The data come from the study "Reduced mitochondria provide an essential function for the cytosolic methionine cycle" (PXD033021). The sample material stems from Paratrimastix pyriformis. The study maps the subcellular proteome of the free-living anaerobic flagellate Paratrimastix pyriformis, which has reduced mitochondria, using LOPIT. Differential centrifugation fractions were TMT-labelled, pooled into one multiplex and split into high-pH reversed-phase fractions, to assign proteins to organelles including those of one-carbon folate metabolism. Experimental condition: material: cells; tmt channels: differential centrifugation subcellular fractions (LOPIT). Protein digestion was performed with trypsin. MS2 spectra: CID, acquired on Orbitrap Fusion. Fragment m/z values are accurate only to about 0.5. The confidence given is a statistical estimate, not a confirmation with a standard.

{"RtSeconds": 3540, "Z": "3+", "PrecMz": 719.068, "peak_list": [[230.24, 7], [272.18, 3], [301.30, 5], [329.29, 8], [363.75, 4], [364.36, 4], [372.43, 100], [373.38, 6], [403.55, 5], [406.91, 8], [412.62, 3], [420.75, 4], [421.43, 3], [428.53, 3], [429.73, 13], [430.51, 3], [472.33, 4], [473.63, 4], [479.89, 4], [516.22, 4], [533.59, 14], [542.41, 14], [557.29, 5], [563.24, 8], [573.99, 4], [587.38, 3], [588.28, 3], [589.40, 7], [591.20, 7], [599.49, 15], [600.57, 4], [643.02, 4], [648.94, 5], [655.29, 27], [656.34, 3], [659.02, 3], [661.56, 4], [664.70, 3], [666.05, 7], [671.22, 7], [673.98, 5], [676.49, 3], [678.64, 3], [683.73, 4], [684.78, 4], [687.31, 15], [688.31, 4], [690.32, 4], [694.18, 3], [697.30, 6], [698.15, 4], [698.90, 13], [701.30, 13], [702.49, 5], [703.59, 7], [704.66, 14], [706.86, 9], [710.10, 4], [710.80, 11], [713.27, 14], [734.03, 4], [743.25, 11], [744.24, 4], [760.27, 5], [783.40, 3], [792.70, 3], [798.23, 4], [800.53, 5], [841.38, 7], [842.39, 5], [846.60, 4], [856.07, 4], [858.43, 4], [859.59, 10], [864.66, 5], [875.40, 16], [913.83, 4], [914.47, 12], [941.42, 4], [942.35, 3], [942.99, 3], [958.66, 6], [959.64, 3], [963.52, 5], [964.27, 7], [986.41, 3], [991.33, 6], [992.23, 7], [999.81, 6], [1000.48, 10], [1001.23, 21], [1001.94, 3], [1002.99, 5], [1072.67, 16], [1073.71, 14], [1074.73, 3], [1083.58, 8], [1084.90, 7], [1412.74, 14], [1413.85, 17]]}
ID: (+229.16)-VVENSTVNPQN(+0.98)NK(+229.16)PR (90%) / (+229.16)-VVENSTVNPQNN(+0.98)K(+229.16)PR (5%)
These differ only in where the modification sits.
PTMs: a TMT 6/10/11-plex tag on the N-terminus, deamidation on N11 and a TMT 6/10/11-plex tag on K13 | Formula: C86[13C]8H157N25[15N]2O30 | Calculated mass: 2154.1799 Da | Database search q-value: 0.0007 | From protein: Peptidyl-prolyl cis-trans isomerase (PAPYR_9188, A0ABQ8UCK2) | Location: 223-237
Peak identities (best match):
* 372.43 = y4^2
* 1072.67 = b8
* 599.49 = y8^2
* 542.41 = y7^2
* 713.27 = precursor-H2O^3
* 1412.74 = b11
* 429.73 = y5^2
* 914.47 = y14^2
* 743.25 = y11^2 or y4
* 859.59 = b6
* 706.86 = b11^2
* 1083.58 = y7
* 329.29 = b1
* 958.66 = b7
* 864.66 = y13^2
* 557.29 = b3
* 648.94 = y9^2
* 301.30 = a1
* 858.43 = y5
* 959.64 = b7+i
* 272.18 = y2